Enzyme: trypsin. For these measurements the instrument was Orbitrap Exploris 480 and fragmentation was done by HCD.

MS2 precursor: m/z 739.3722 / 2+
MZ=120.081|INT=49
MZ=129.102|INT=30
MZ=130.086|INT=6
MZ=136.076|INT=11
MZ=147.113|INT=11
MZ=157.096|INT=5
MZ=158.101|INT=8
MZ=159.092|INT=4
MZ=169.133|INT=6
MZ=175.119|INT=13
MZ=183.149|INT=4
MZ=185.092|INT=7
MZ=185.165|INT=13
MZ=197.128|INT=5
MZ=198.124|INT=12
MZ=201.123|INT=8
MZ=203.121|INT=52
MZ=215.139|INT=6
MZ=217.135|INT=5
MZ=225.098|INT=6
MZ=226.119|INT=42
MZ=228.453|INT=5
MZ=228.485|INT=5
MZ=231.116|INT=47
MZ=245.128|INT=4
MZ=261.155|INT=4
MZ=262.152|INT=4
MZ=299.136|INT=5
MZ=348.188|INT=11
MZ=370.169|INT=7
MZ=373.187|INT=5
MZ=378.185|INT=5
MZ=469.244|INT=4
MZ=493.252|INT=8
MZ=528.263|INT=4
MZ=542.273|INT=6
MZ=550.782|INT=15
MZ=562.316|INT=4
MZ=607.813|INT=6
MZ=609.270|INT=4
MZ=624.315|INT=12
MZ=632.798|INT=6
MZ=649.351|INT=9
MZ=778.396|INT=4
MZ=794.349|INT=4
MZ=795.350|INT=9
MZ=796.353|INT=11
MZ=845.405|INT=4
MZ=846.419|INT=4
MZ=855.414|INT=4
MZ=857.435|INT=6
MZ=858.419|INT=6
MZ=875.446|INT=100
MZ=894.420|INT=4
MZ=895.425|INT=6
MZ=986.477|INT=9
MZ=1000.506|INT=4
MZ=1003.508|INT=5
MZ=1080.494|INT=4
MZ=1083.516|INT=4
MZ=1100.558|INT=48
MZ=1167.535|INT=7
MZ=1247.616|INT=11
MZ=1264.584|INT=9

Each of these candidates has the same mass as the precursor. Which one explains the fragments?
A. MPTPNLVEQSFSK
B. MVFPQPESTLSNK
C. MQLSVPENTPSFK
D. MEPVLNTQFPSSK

Candidate B.

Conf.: very strong, 99%
Peak identities: y1 147.113, y2 261.155, y3 348.188, y5 562.316, y6 649.351, y7 778.396, y8 875.446, y9 1003.508, y10 1100.558, y10++ 550.782, y11 1247.616, y11++ 624.315, b2 231.116, b3 378.185, y1-H2O 129.102, y1-NH3 130.086, y8-H2O 857.435, y8-NH3 858.419, y9-NH3 986.477, y9-H2O++ 493.252, y10-NH3++ 542.273, a2 203.121, int. TL-H2O 197.128, int. PQ-CO 198.124, int. LS 201.123, int. TL 215.139, int. FP-CO 217.135, int. PQ 226.119, int. FP 245.128, int. FPQ 373.187, int. PESTL 528.263, F immonium 120.081